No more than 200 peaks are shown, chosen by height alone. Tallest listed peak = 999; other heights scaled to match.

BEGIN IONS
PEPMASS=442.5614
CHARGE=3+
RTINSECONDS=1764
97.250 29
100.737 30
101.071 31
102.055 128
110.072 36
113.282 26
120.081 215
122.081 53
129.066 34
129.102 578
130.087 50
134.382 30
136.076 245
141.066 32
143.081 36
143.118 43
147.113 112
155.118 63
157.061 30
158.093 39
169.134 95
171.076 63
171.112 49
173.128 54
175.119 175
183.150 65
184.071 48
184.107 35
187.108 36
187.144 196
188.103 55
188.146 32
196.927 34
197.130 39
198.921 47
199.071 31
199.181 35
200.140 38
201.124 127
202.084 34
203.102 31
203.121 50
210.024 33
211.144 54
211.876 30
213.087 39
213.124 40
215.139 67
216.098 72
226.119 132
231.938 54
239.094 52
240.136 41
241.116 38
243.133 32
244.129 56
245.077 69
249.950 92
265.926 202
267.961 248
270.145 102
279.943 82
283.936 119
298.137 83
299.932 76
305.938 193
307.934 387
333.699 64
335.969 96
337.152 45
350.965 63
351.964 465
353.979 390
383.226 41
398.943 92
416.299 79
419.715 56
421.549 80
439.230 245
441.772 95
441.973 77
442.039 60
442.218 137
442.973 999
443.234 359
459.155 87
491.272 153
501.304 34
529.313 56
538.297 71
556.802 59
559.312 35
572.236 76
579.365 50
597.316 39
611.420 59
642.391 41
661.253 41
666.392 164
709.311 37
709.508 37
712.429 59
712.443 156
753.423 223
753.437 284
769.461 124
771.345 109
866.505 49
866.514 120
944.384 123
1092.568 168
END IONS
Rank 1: NTEDLSSYLKR
ID confidence: secure
Could also be: none in contention
Elemental formula: C56H92N16O21
Mass error: +0.1 ppm
Matched intensity: 16%
Cleavages seen: 8 of 10
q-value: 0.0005
Order taken from the database: N1-T2, L9-K10
What each peak is:
  102.055 immonium E
  136.076 immonium Y
  158.093 y1-NH3
  175.119 y1
  188.103 a2
  199.071 b2-NH3
  200.140 y3-NH3²⁺
  216.098 b2
  333.699 y5²⁺
  416.299 y3
  491.272 y8²⁺
  579.365 y4
  597.316 y10-H2O²⁺
  666.392 y5
  753.423 y6
  866.514 y7
  1092.568 y9-H2O

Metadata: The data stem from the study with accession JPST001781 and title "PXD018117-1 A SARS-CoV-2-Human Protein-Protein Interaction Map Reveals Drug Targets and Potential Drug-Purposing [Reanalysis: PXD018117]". Tagged SARS-CoV-2 proteins expressed in human cells, affinity purified with interacting host proteins, digested and analysed by LC-MS/MS on a Q Exactive Plus; results processed with MaxQuant. Enzyme: trypsin. The experiment used Q Exactive Plus as its mass spectrometer.